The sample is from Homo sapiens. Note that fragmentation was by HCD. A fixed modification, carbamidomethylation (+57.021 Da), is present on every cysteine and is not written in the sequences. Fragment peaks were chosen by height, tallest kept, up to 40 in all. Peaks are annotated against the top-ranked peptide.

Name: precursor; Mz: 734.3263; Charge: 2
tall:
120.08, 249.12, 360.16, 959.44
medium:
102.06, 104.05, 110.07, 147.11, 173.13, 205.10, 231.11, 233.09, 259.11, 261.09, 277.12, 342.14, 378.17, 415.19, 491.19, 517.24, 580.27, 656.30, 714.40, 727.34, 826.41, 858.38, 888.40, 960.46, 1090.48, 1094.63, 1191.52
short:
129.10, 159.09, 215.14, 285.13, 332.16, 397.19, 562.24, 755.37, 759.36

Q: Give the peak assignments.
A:
517.24  y(4)
759.36  y(6) +IE
888.40  y(7) +E
959.44  y(8) +A
1090.48  y(9) +M
1191.52  y(10) +T
277.12  b(2) +EF
378.17  b(3) +T
259.11  b(2)-H2O
360.16  b(3)-H2O
491.19  b(4)-H2O
562.24  b(5)-H2O
102.06  a(1)
249.12  a(2)
205.10  internal-TM-CO
233.09  internal-TM
285.13  internal-HF
104.05  imm(M)
110.07  imm(H)
120.08  imm(F)

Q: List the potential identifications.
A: EFTMAEIEHFVD
ID confidence: 99%